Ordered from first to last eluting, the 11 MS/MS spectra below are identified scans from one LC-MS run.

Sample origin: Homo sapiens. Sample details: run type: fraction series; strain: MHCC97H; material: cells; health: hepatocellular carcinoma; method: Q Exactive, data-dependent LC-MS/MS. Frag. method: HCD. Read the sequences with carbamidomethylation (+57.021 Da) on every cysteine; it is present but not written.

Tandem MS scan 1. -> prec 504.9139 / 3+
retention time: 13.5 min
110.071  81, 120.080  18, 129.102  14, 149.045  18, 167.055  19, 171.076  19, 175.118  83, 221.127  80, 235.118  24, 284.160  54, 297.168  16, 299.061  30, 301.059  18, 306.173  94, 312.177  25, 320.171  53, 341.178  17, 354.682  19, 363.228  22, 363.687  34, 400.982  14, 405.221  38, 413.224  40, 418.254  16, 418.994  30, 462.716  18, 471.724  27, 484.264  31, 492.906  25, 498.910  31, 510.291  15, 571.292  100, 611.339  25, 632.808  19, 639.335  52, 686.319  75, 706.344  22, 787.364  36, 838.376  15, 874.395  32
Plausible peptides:
1. TFRPHSTDSATHR, secure
Modified residues: none
Bond coverage: 11 of 12
Taxon: Homo sapiens
Precursor neutral mass: 1511.720 Da
Residues the ladder does not order: P4-H5
Fragment matches:
110.071  81 immonium H, 120.080  18 immonium F, 129.102  14 ?, 149.045  18 ?, 167.055  19 ?, 171.076  19 ?, 175.118  83 y1, 221.127  80 a2, 235.118  24 internal-PH, 284.160  54 ?, 297.168  16 ?, 299.061  30 ?, 301.059  18 ?, 306.173  94 ?, 312.177  25 y2, 320.171  53 b5(2+), 341.178  17 ?, 354.682  19 b6-H2O(2+), 363.228  22 ?, 363.687  34 b6(2+), 400.982  14 ?, 405.221  38 b3, 413.224  40 y3, 418.254  16 ?, 418.994  30 ?, 462.716  18 b8-H2O(2+), 471.724  27 b8(2+), 484.264  31 y4, 492.906  25 ?, 498.910  31 prec-H2O(3+), 510.291  15 ?, 571.292  100 y5, 611.339  25 a5, 632.808  19 y11(2+), 639.335  52 b5, 686.319  75 y6, 706.344  22 y12(2+), 787.364  36 y7, 838.376  15 ?, 874.395  32 y8

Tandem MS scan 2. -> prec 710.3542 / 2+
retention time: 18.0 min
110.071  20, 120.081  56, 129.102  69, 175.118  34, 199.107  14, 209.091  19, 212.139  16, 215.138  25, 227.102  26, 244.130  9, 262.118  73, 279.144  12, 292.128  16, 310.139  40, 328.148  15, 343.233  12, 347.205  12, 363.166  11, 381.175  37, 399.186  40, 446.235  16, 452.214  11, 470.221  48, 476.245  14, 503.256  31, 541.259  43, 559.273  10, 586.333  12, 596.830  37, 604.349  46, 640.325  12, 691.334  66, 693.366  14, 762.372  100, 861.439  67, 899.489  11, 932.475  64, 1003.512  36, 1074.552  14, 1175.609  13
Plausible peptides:
1. (+42.01)-TTTAAAVASTGPSSR, secure
Modified residues: acetylation on the N-terminus
Bond coverage: 9 of 14
Taxon: Homo sapiens
Precursor neutral mass: 1418.694 Da
Residues the ladder does not order: T1-T3, S9-T10, P12-S14
Fragment matches:
110.071  20 ?, 120.081  56 ?, 129.102  69 ?, 175.118  34 y1, 199.107  14 ?, 209.091  19 ?, 212.139  16 ?, 215.138  25 ?, 227.102  26 b2-H2O, 244.130  9 internal-TAA, 262.118  73 ?, 279.144  12 ?, 292.128  16 ?, 310.139  40 ?, 328.148  15 b3-H2O, 343.233  12 ?, 347.205  12 ?, 363.166  11 ?, 381.175  37 ?, 399.186  40 b4-H2O, 446.235  16 y4, 452.214  11 ?, 470.221  48 b5-H2O, 476.245  14 ?, 503.256  31 y5, 541.259  43 b6-H2O, 559.273  10 b6, 586.333  12 ?, 596.830  37 ?, 604.349  46 ?, 640.325  12 b7-H2O, 691.334  66 y7, 693.366  14 ?, 762.372  100 y8, 861.439  67 y9, 899.489  11 ?, 932.475  64 y10, 1003.512  36 y11, 1074.552  14 y12, 1175.609  13 ?

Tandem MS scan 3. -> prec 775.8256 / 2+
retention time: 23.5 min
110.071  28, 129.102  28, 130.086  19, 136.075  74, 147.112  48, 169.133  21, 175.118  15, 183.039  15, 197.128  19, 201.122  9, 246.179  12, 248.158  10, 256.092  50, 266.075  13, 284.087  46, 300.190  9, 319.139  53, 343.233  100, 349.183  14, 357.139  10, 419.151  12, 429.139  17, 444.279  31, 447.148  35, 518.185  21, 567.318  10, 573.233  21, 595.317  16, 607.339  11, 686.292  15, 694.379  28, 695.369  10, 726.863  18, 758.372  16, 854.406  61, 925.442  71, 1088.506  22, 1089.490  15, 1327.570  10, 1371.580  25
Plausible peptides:
1. (+42.01)-M(+15.99)DGTYACSYTPVK, secure
Modified residues: acetylation on the N-terminus and oxidation on M1
Bond coverage: 9 of 12
Taxon: Homo sapiens
Precursor neutral mass: 1549.637 Da
Residues the ladder does not order: M1-T4
Fragment matches:
110.071  28 ?, 129.102  28 y1-H2O, 130.086  19 y1-NH3, 136.075  74 immonium Y, 147.112  48 y1, 169.133  21 internal-PV-CO, 175.118  15 ?, 183.039  15 ?, 197.128  19 internal-PV, 201.122  9 ?, 246.179  12 y2, 248.158  10 ?, 256.092  50 ?, 266.075  13 ?, 284.087  46 ?, 300.190  9 ?, 319.139  53 ?, 343.233  100 y3, 349.183  14 ?, 357.139  10 ?, 419.151  12 ?, 429.139  17 ?, 444.279  31 y4, 447.148  35 ?, 518.185  21 ?, 567.318  10 ?, 573.233  21 ?, 595.317  16 ?, 607.339  11 y5, 686.292  15 ?, 694.379  28 y6, 695.369  10 ?, 726.863  18 ?, 758.372  16 ?, 854.406  61 y7, 925.442  71 y8, 1088.506  22 y9, 1089.490  15 ?, 1327.570  10 ?, 1371.580  25 ?

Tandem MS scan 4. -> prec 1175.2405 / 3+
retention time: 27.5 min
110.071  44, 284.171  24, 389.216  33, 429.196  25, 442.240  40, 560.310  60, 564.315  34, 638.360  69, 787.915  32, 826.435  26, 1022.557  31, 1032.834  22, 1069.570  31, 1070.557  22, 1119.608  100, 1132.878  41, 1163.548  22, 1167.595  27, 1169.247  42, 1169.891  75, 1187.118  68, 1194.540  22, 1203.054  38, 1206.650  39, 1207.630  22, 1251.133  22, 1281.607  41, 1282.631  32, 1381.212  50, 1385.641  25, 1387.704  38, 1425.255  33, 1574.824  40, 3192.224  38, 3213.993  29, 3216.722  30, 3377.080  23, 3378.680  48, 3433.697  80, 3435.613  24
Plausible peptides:
1. ADLECSSPYKPRPPQSSTGSTASPPVSTPVTGHK, probable
Modified residues: only the fixed ones
Bond coverage: 10 of 33
Taxon: Homo sapiens
Precursor neutral mass: 3522.700 Da
Residues the ladder does not order: A1-E4, C5-S7, P8-K10, P11-A22, P25-V26, S27-T28, P29-V30, T31-G32, H33-K34
Fragment matches:
110.071  44 immonium H, 284.171  24 y2, 389.216  33 internal-PYK, 429.196  25 b4, 442.240  40 y4, 560.310  60 y11(2+), 564.315  34 ?, 638.360  69 y6, 787.915  32 ?, 826.435  26 y8, 1022.557  31 y10, 1032.834  22 ?, 1069.570  31 ?, 1070.557  22 ?, 1119.608  100 y11, 1132.878  41 ?, 1163.548  22 ?, 1167.595  27 ?, 1169.247  42 prec-H2O(3+), 1169.891  75 ?, 1187.118  68 y24(2+), 1194.540  22 b23-NH3(2+), 1203.054  38 b23(2+), 1206.650  39 y12, 1207.630  22 ?, 1251.133  22 ?, 1281.607  41 ?, 1282.631  32 ?, 1381.212  50 y27(2+), 1385.641  25 ?, 1387.704  38 ?, 1425.255  33 ?, 1574.824  40 ?, 3192.224  38 ?, 3213.993  29 ?, 3216.722  30 ?, 3377.080  23 ?, 3378.680  48 ?, 3433.697  80 ?, 3435.613  24 y33-NH3

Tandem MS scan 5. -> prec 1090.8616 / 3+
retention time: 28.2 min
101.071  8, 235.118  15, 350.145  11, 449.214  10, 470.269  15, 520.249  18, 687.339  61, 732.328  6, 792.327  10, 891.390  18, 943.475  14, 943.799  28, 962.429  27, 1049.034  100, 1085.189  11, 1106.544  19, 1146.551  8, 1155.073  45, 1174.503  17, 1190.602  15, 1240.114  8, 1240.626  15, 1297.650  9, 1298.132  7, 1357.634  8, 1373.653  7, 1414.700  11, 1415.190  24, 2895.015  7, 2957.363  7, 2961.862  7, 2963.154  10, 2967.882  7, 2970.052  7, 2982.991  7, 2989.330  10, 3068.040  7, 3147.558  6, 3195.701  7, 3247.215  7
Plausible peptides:
1. GAQGEPHDVAPN(+0.98)GPSAGGLAIPQSSSSSSRPPTR, probable
Modified residues: deamidation on N12
Bond coverage: 9 of 33
Taxon: Homo sapiens
Precursor neutral mass: 3269.563 Da
Residues the ladder does not order: G1-E5, P6-H7, G13-I21, P22-R30, P31-R34
Fragment matches:
101.071  8 a2, 235.118  15 internal-PH, 350.145  11 internal-PHD, 449.214  10 internal-PHDV, 470.269  15 y4, 520.249  18 internal-PHDVA, 687.339  61 y13(2+), 732.328  6 ?, 792.327  10 b8, 891.390  18 b9, 943.475  14 ?, 943.799  28 ?, 962.429  27 b10, 1049.034  100 y22(2+), 1085.189  11 prec-NH3(3+), 1106.544  19 y23(2+), 1146.551  8 y24-NH3(2+), 1155.073  45 y24(2+), 1174.503  17 b12, 1190.602  15 y25(2+), 1240.114  8 y26(2+), 1240.626  15 y26(2+) 13C, 1297.650  9 y27(2+), 1298.132  7 ?, 1357.634  8 y28-NH3(2+), 1373.653  7 y13, 1414.700  11 y29(2+), 1415.190  24 y29(2+) 13C, 2895.015  7 ?, 2957.363  7 ?, 2961.862  7 ?, 2963.154  10 ?, 2967.882  7 ?, 2970.052  7 ?, 2982.991  7 ?, 2989.330  10 ?, 3068.040  7 ?, 3147.558  6 ?, 3195.701  7 ?, 3247.215  7 ?

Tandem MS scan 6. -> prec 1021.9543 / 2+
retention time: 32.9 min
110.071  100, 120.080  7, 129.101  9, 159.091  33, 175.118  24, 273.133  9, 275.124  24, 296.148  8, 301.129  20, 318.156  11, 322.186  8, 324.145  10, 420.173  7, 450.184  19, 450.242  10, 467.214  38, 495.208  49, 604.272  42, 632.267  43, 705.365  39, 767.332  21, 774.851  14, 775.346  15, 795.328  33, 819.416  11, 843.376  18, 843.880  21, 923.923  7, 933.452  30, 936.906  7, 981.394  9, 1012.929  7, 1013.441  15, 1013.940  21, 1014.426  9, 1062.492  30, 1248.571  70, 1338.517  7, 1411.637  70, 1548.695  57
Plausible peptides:
1. GNWHHYWENNPSAGAFR, secure
Modified residues: none
Bond coverage: 11 of 16
Taxon: Homo sapiens
Precursor neutral mass: 2041.894 Da
Residues the ladder does not order: G1-W3, P11-A13, G14-A15
Fragment matches:
110.071  100 immonium H, 120.080  7 immonium F, 129.101  9 ?, 159.091  33 immonium W, 175.118  24 y1, 273.133  9 internal-NW-CO, 275.124  24 internal-HH, 296.148  8 internal-WH-CO, 301.129  20 internal-NW, 318.156  11 ?, 322.186  8 y2, 324.145  10 internal-WH, 420.173  7 ?, 450.184  19 ?, 450.242  10 y4, 467.214  38 a4, 495.208  49 b4, 604.272  42 a5, 632.267  43 b5, 705.365  39 y7, 767.332  21 a6, 774.851  14 y13(2+), 775.346  15 y13(2+) 13C, 795.328  33 b6, 819.416  11 y8, 843.376  18 y14(2+), 843.880  21 y14(2+) 13C, 923.923  7 ?, 933.452  30 y9, 936.906  7 ?, 981.394  9 ?, 1012.929  7 ?, 1013.441  15 prec-NH3(2+), 1013.940  21 prec-NH3(2+) 13C, 1014.426  9 ?, 1062.492  30 y10, 1248.571  70 y11, 1338.517  7 ?, 1411.637  70 y12, 1548.695  57 y13

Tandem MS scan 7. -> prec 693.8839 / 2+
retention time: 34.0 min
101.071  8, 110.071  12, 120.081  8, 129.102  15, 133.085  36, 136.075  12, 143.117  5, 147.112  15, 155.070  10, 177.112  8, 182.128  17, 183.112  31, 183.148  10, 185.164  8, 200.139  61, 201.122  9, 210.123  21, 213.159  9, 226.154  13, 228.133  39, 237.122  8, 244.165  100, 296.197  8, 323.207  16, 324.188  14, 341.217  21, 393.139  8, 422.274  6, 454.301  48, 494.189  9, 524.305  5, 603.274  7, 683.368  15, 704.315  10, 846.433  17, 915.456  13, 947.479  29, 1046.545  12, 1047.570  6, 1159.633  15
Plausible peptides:
1. QVLVTYGGDPIPK, secure
Modified residues: none
Bond coverage: 8 of 12
Taxon: Homo sapiens
Precursor neutral mass: 1385.753 Da
Residues the ladder does not order: Q1-V2, G7-D9, P10-I11
Fragment matches:
101.071  8 a1, 110.071  12 ?, 120.081  8 ?, 129.102  15 y1-H2O, 133.085  36 ?, 136.075  12 immonium Y, 143.117  5 ?, 147.112  15 y1, 155.070  10 ?, 177.112  8 ?, 182.128  17 ?, 183.112  31 internal-VT-H2O, 183.148  10 ?, 185.164  8 internal-VL-CO, 200.139  61 a2, 201.122  9 internal-VT, 210.123  21 b2-H2O, 213.159  9 internal-VL, 226.154  13 y2-H2O, 228.133  39 b2, 237.122  8 ?, 244.165  100 y2, 296.197  8 ?, 323.207  16 b3-H2O, 324.188  14 b3-NH3, 341.217  21 b3, 393.139  8 internal-YGGD, 422.274  6 b4-H2O, 454.301  48 y4, 494.189  9 ?, 524.305  5 b5-NH3, 603.274  7 ?, 683.368  15 y7, 704.315  10 ?, 846.433  17 y8, 915.456  13 b9-H2O, 947.479  29 y9, 1046.545  12 y10, 1047.570  6 ?, 1159.633  15 y11

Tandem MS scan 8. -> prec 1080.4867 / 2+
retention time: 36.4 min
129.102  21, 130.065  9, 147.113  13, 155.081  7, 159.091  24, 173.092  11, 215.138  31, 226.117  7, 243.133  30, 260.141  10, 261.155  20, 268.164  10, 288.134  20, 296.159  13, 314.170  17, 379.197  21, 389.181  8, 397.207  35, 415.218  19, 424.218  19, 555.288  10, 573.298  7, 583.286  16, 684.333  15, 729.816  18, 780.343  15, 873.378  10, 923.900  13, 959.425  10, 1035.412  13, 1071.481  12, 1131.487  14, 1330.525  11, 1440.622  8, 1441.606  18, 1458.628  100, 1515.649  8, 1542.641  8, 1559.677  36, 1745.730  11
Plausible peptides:
1. ELATWTPTEFRECDYNK, secure
Modified residues: only the fixed ones
Bond coverage: 9 of 16
Taxon: Homo sapiens
Precursor neutral mass: 2158.959 Da
Residues the ladder does not order: E1-L2, P7-E9, F10-D14
Fragment matches:
129.102  21 y1-H2O, 130.065  9 ?, 147.113  13 y1, 155.081  7 internal-AT-H2O, 159.091  24 immonium W, 173.092  11 internal-AT, 215.138  31 a2, 226.117  7 ?, 243.133  30 b2, 260.141  10 ?, 261.155  20 y2, 268.164  10 ?, 288.134  20 internal-TW, 296.159  13 b3-H2O, 314.170  17 b3, 379.197  21 ?, 389.181  8 internal-TWT, 397.207  35 b4-H2O, 415.218  19 b4, 424.218  19 y3, 555.288  10 ?, 573.298  7 ?, 583.286  16 b5-H2O, 684.333  15 b6-H2O, 729.816  18 y11(2+), 780.343  15 y12(2+), 873.378  10 y13(2+), 923.900  13 y14(2+), 959.425  10 y15(2+), 1035.412  13 ?, 1071.481  12 prec-H2O(2+), 1131.487  14 y8, 1330.525  11 ?, 1440.622  8 y11-H2O, 1441.606  18 y11-NH3, 1458.628  100 y11, 1515.649  8 ?, 1542.641  8 y12-NH3, 1559.677  36 y12, 1745.730  11 ?

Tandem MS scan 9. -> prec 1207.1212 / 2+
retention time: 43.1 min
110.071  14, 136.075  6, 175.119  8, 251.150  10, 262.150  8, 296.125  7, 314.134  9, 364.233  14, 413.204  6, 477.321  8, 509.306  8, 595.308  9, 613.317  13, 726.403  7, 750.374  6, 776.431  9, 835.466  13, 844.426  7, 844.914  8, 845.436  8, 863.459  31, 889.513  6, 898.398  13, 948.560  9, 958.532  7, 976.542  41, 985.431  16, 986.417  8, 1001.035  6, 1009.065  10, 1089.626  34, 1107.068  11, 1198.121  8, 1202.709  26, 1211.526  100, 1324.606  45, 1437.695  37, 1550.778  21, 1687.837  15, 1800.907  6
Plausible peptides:
1. ISPDTVLHLILPESPGSHEESR, secure
Modified residues: none
Bond coverage: 13 of 21
Taxon: Homo sapiens
Precursor neutral mass: 2412.228 Da
Residues the ladder does not order: I1-S2, P3-D4, T5-V6, P12-E13, P15-G16, S17-E20
Fragment matches:
110.071  14 immonium H, 136.075  6 ?, 175.119  8 y1, 251.150  10 internal-LH, 262.150  8 y2, 296.125  7 internal-PDT-H2O, 314.134  9 internal-PDT, 364.233  14 internal-LHL, 413.204  6 b4, 477.321  8 ?, 509.306  8 ?, 595.308  9 b6-H2O, 613.317  13 b6, 726.403  7 b7, 750.374  6 ?, 776.431  9 ?, 835.466  13 b16(2+), 844.426  7 y15(2+), 844.914  8 ?, 845.436  8 ?, 863.459  31 b8, 889.513  6 ?, 898.398  13 y8, 948.560  9 ?, 958.532  7 b9-H2O, 976.542  41 b9, 985.431  16 y9, 986.417  8 ?, 1001.035  6 ?, 1009.065  10 ?, 1089.626  34 b10, 1107.068  11 y20(2+), 1198.121  8 prec-H2O(2+), 1202.709  26 b11, 1211.526  100 y11, 1324.606  45 y12, 1437.695  37 y13, 1550.778  21 y14, 1687.837  15 y15, 1800.907  6 y16

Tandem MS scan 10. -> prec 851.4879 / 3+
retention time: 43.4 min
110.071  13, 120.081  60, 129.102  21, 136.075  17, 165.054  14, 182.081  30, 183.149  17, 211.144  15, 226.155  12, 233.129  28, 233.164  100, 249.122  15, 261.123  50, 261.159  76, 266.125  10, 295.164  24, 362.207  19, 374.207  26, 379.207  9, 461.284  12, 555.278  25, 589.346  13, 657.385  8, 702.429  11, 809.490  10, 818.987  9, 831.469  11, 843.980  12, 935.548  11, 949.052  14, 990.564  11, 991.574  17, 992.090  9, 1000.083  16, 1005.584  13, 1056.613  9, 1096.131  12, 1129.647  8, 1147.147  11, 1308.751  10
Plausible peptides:
1. IFTPLLHQIELEKPKPIPYIY, probable
Modified residues: none
Bond coverage: 6 of 20
Taxon: Homo sapiens
Precursor neutral mass: 2551.442 Da
Residues the ladder does not order: I1-F2, P4-K13, P14-I17, P18-Y19
Fragment matches:
110.071  13 immonium H, 120.081  60 immonium F, 129.102  21 ?, 136.075  17 immonium Y, 165.054  14 ?, 182.081  30 y1, 183.149  17 internal-PL-CO, 211.144  15 internal-PL, 226.155  12 internal-KP, 233.129  28 internal-PY-CO, 233.164  100 a2, 249.122  15 internal-FT, 261.123  50 internal-PY, 261.159  76 b2, 266.125  10 internal-HQ, 295.164  24 y2, 362.207  19 b3, 374.207  26 internal-IPY, 379.207  9 internal-LHQ, 461.284  12 internal-PLLH, 555.278  25 y4, 589.346  13 internal-PLLHQ, 657.385  8 ?, 702.429  11 internal-PLLHQI, 809.490  10 ?, 818.987  9 ?, 831.469  11 ?, 843.980  12 ?, 935.548  11 ?, 949.052  14 ?, 990.564  11 y8, 991.574  17 ?, 992.090  9 ?, 1000.083  16 ?, 1005.584  13 ?, 1056.613  9 ?, 1096.131  12 y18(2+), 1129.647  8 b19(2+), 1147.147  11 ?, 1308.751  10 ?

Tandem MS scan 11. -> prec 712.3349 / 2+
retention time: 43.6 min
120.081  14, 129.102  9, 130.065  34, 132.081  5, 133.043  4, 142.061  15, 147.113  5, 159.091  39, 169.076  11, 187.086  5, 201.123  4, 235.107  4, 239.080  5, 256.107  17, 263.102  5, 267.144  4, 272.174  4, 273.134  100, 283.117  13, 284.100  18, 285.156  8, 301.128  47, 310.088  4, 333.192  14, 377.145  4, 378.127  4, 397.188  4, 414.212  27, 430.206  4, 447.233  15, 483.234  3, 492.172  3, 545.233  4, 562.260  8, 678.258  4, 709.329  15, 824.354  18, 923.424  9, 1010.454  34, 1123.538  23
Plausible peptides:
1. NWLSVDFN(+0.98)NWK, secure
Modified residues: deamidation on N8
Bond coverage: 9 of 10
Taxon: Homo sapiens
Precursor neutral mass: 1422.655 Da
Residues the ladder does not order: N1-W2
Fragment matches:
120.081  14 immonium F, 129.102  9 y1-H2O, 130.065  34 ?, 132.081  5 ?, 133.043  4 ?, 142.061  15 ?, 147.113  5 y1, 159.091  39 immonium W, 169.076  11 ?, 187.086  5 ?, 201.123  4 internal-LS, 235.107  4 internal-DF-CO, 239.080  5 ?, 256.107  17 ?, 263.102  5 internal-DF, 267.144  4 ?, 272.174  4 ?, 273.134  100 a2, 283.117  13 b2-H2O, 284.100  18 b2-NH3, 285.156  8 ?, 301.128  47 b2, 310.088  4 ?, 333.192  14 y2, 377.145  4 internal-FN(+0.98)N, 378.127  4 internal-DFN(+0.98), 397.188  4 b3-NH3, 414.212  27 b3, 430.206  4 y3-NH3, 447.233  15 y3, 483.234  3 b4-H2O, 492.172  3 internal-DFN(+0.98)N, 545.233  4 y4-NH3, 562.260  8 y4, 678.258  4 ?, 709.329  15 y5, 824.354  18 y6, 923.424  9 y7, 1010.454  34 y8, 1123.538  23 y9